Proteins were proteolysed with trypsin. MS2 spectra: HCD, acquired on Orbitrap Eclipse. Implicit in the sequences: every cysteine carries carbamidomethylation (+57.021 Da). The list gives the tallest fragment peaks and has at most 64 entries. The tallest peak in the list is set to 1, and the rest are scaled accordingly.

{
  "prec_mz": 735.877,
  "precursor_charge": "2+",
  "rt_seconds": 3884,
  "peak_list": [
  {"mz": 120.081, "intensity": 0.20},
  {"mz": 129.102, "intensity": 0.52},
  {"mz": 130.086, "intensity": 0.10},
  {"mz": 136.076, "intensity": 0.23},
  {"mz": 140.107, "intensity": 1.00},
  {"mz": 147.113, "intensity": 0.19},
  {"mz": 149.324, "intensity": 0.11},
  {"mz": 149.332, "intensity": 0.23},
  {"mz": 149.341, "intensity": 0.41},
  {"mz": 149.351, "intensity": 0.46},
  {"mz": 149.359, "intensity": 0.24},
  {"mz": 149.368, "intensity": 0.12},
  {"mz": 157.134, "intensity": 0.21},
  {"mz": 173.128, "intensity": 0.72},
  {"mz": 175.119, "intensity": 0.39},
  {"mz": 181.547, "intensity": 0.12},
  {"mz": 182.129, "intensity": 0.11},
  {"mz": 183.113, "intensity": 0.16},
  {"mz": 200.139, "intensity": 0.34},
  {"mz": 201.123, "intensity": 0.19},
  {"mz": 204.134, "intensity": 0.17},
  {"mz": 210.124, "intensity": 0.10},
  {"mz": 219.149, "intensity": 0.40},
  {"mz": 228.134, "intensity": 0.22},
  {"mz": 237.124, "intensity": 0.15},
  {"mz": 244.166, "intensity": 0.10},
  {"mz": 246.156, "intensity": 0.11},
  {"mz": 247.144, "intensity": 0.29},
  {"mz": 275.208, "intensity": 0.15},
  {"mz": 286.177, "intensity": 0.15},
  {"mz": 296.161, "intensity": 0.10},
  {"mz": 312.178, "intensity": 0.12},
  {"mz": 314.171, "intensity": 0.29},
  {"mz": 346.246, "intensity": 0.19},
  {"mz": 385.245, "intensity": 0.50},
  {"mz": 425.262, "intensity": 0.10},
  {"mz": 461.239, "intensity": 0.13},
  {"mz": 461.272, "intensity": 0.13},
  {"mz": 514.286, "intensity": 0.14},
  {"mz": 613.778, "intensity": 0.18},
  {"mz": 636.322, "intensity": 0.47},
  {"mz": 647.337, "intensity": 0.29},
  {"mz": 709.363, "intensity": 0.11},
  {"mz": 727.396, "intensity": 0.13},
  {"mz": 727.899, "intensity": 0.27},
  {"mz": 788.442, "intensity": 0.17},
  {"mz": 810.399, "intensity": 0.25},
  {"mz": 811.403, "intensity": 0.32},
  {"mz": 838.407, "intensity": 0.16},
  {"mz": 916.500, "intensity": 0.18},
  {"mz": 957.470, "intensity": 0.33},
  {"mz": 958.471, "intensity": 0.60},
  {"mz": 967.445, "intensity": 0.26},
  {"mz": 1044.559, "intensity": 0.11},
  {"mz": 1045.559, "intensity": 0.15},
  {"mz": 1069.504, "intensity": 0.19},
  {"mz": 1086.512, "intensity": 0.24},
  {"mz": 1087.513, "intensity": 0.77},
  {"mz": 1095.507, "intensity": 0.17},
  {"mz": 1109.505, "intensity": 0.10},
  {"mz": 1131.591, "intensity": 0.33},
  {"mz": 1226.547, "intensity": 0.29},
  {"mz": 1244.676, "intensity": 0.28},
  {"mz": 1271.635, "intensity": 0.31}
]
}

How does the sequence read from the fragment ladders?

The precursor m/z of 735.877 at charge 2+ translates to a neutral mass of 1469.739 Da.

Take water plus a proton (19.018) as the start and read the y series from the C-terminus:
y1 147.113: +128.095 = K
y2 275.208: +128.095 = K
y3 346.246: +71.038 = A
y4 461.272: +115.026 = D
y(n) 647.337: +186.065 = a gap that may be W, or A + D, or E + G (this step gives no order)
y(n) 810.399: +163.062 = Y
y(n) 957.470: +147.071 = F
y(n) 1086.512: +129.042 = E
What remains between the final y ion and the whole peptide (MH+)? 384.23 = residues not identified by this step

b ladder (N-terminus first), start = proton (1.007):
b2 201.123: +200.116 = a gap that may be L/I + S, or T + V (this step gives no order)
b(n) 385.245: +184.122 = a gap that may be A + L/I (this step gives no order)
b(n) 514.286: +129.041 = E

These singly charged ions give only part of the sequence: {200.116}{184.122}EFY{186.065}DAKK.

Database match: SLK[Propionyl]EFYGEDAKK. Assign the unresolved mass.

- SL: calculated 200.116, observed 200.116
- K[Propionyl]: calculated 184.121, observed 184.122
- GE: calculated 186.064, observed 186.065
Calculated mass 1469.740 Da; observed 1469.739 Da.

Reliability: strong, 90%
Ion assignments:
m/z 173.128: a2
m/z 129.102: y1-H2O
m/z 385.245: b3
m/z 957.470: y8
m/z 647.337: y6
m/z 810.399: y7
m/z 1086.512: y9
m/z 136.076: immonium Y
m/z 120.081: immonium F
m/z 147.113: y1
m/z 201.123: b2
m/z 346.246: y3
m/z 183.113: b2-H2O
m/z 275.208: y2
m/z 514.286: b4
m/z 461.272: y4
m/z 461.239: int. K[Propionyl]EF
m/z 130.086: y1-NH3